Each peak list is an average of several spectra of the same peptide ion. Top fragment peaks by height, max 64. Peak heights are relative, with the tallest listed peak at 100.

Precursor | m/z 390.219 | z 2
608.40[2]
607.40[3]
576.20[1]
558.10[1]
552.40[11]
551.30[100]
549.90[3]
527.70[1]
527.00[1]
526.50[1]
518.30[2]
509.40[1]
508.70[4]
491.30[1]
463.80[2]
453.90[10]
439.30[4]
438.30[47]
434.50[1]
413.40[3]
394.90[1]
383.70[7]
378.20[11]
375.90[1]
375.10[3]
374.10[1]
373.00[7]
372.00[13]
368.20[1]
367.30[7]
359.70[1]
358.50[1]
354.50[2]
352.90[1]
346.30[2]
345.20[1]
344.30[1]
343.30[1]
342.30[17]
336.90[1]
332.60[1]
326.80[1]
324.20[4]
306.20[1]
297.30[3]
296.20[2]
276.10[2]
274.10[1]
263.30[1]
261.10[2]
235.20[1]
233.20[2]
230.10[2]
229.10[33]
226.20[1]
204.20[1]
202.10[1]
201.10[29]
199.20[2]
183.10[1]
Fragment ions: 367.30 y3, 438.30 y4, 551.30 y5, 229.10 b2, 342.30 b3, 413.40 b4, 324.20 b3-H2O, 201.10 a2, 368.20 y3+i, 439.30 y4+i, 552.40 y5+i
Rank 1: DLIAYGK (prob. 0.98)
Monoisotopic mass: 778.4225 Da
Share of listed intensity explained: 68%
From protein: Amidophosphoribosyltransferase (ade4, P41390)
Taxon: Schizosaccharomyces pombe
Order not shown by the fragments: D1-L2, Y5-K7

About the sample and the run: Source organism: Schizosaccharomyces pombe. How were the ions fragmented? By CID. Expect fragment mass errors of up to 0.5 m/z.